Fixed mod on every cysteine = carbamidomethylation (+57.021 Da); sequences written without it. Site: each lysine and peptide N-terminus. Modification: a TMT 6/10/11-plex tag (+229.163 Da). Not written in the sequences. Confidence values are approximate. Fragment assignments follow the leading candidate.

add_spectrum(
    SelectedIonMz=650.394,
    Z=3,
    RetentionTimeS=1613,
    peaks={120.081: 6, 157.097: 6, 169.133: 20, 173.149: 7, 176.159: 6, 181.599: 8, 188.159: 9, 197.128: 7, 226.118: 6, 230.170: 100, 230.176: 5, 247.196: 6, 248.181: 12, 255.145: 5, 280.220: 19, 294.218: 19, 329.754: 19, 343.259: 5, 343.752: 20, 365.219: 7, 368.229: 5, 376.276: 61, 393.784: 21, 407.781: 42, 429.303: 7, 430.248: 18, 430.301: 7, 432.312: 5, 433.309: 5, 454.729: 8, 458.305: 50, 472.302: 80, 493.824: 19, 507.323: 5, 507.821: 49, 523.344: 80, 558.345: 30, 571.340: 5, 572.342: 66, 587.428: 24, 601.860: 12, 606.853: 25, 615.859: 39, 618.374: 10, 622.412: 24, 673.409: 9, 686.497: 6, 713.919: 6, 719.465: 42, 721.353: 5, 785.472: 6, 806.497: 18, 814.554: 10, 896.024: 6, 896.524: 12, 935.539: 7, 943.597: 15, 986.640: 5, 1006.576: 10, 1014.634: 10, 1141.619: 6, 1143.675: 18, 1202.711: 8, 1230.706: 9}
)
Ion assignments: 376.28 = y1 +K | 523.34 = y2 +F | 622.41 = y3 +V | 719.47 = y4 +P | 806.50 = y5 +S | 935.54 = y6 +E | 1006.58 = y7 +A | 587.43 = b1 +K | 294.22 = b1^2+ | 686.50 = b2 +V | 343.75 = b2^2+ | 814.55 = b3 +Q | 407.78 = b3^2+ | 943.60 = b4 +E | 472.30 = b4^2+ | 1014.63 = b5 +A | 507.82 = b5^2+ | 1143.68 = b6 +E | 572.34 = b6^2+ | 1230.71 = b7 +S | 615.86 = b7^2+ | 713.92 = b9^2+ +PV | 606.85 = b7-H2O^2+ | 986.64 = a5 | 1202.71 = a7 | 169.13 = PV-CO internal | 197.13 = PV internal | 120.08 = F immonium | 230.17 = tag ion
Candidate: KVQEAESPVFK
ID confidence: 99%
Modifications: only the fixed ones; Molecular formula: C81[13C]12H152N17[15N]3O24; Theoretical neutral mass: 1948.1602 Da; Bond coverage: 10 of 10; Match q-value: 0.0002; Precursor neutral mass: 1948.160 Da

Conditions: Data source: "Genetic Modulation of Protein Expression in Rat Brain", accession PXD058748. The sample material stems from Rattus norvegicus. The sample: material: whole brain. Enzymatic digestion was performed using trypsin. Instrument: Orbitrap Fusion; fragmentation: HCD.